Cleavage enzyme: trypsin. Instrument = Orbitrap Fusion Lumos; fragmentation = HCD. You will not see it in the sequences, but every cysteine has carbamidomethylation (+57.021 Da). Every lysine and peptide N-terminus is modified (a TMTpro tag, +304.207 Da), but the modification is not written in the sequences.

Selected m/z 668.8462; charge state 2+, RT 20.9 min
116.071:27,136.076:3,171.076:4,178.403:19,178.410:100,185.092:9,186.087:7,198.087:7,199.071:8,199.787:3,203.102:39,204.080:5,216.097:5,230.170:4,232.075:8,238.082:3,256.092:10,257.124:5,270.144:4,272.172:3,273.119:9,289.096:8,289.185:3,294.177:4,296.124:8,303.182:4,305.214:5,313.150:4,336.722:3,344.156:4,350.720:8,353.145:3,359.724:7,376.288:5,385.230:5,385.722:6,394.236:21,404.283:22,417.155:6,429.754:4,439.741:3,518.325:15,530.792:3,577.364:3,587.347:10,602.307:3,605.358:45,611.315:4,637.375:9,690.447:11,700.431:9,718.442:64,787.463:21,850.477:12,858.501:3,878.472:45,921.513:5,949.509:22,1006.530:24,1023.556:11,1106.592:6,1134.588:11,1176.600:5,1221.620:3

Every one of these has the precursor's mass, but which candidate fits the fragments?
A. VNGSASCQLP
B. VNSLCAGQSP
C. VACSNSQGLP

Answer: B

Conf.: 0.99
Peak identities: 116.071 = y(1) | 203.102 = y(2) | 404.283 = b(1) | 518.325 = b(2) | 605.358 = b(3) | 718.442 = b(4) | 878.472 = b(5) | 949.509 = b(6) | 1006.530 = b(7) | 1134.588 = b(8) | 1221.620 = b(9) | 185.092 = y(2)-H2O | 313.150 = y(3)-H2O | 587.347 = b(3)-H2O | 700.431 = b(4)-H2O | 376.288 = a(1) | 577.364 = a(3) | 690.447 = a(4) | 850.477 = a(5) | 921.513 = a(6) | 1106.592 = a(8) | 186.087 = internal GQ | 198.087 = internal QS-H2O | 204.080 = internal CA-CO | 216.097 = internal QS | 232.075 = internal CA | 257.124 = internal AGQ | 273.119 = internal GQS | 289.096 = internal CAG | 344.156 = internal AGQS | 417.155 = internal CAGQ | 305.214 = tag ion